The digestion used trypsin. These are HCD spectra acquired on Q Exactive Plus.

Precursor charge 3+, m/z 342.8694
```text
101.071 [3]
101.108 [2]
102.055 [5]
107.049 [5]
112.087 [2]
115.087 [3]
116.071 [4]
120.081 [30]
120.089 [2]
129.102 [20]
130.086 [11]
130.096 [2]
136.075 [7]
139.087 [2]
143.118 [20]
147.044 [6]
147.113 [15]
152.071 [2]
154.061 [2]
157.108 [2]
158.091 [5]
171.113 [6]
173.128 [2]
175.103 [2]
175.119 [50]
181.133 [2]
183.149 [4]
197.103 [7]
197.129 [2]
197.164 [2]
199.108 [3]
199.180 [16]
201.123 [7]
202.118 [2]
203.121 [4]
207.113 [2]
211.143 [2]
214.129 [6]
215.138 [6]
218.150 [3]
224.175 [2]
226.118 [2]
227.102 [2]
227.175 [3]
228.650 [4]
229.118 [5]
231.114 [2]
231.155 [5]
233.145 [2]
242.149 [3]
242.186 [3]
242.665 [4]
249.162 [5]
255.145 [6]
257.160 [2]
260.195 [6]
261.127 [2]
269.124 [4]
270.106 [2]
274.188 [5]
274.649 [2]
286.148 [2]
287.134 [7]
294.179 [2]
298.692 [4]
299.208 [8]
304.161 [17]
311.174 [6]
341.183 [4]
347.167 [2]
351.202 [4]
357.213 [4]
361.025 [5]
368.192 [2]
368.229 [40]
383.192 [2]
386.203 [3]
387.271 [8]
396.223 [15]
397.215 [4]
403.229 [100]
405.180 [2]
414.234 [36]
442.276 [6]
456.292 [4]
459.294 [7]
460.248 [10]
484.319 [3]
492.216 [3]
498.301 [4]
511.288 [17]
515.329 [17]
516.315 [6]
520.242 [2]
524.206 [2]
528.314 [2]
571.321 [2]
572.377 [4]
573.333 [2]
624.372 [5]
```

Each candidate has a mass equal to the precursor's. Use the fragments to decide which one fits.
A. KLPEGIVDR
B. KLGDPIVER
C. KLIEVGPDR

Answer: B, KLGDPIVER.

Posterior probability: 0.99
Peak annotations: 403.229 y3, 175.119 y1, 414.234 b4, 143.118 internal LG-CO, 304.161 y2, 511.288 b5, 396.223 b4-H2O, 299.208 b3, 287.134 y2-NH3, 201.123 internal VE-CO, 516.315 y4, 171.113 internal LG, 102.055 E immonium, 624.372 b6, 158.091 y1-NH3, 229.118 internal VE, 183.149 internal PI-CO, 498.301 y4-H2O, 199.108 b4-NH3++, 242.186 b2, 386.203 y3-NH3, 202.118 y3++, 270.106 internal GDP, 112.087 R-NH3 immonium, 157.108 y1-H2O, 224.175 b2-H2O, 286.148 y2-H2O, 383.192 internal LGDP, 101.108 a1, 211.143 internal PI